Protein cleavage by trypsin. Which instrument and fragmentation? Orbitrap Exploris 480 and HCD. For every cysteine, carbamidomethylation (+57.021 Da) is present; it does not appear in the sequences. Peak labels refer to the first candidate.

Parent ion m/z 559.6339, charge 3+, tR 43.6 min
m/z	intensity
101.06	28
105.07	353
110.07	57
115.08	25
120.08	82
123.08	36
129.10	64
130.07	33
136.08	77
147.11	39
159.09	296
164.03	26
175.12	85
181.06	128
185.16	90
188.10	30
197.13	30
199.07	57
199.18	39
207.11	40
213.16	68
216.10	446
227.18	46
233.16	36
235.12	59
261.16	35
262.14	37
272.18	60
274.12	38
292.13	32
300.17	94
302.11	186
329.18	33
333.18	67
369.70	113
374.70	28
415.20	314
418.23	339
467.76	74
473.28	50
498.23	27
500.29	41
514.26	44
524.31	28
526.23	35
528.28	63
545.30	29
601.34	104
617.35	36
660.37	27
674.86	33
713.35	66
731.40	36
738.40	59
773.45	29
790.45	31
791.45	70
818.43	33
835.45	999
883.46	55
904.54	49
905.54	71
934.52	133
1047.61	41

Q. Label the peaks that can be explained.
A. y1 175.12 | y4 473.28 | y5 601.34 | y6 738.40 | y6 2+ 369.70 | y7 835.45 | y7 2+ 418.23 | y8 934.52 | y8 2+ 467.76 | y9 1047.61 | y9 2+ 524.31 | y10 2+ 617.35 | y11 2+ 674.86 | y12 2+ 731.40 | b2 216.10 | b3 329.18 | y7-NH3 818.43 | b2-NH3 199.07 | a2 188.10 | internal LV-CO 185.16 | internal VP 197.13 | internal LV 213.16 | internal PH 235.12 | internal WL-CO 272.18 | internal DW-CO 274.12 | internal WL 300.17 | internal DW 302.11 | internal LDW 415.20 | internal DWLV 514.26 | internal LDWL 528.28 | imm(H) 110.07 | imm(W) 159.09

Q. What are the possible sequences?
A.
#1 SQLDWLVPHQANLR (confident, 99%)

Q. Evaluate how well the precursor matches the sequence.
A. Calculated m/z 559.6338 implies an error of +0.3 ppm.

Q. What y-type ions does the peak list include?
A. y1, y4, y5, y6, y7, y8, y9, y10, y11 and y12.

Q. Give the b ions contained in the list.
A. b2 and b3.

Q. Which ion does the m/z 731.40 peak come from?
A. At m/z 731.40 the ion is y12 2+, which denotes the last 12 residues (LDWLVPHQANLR), charge 2+.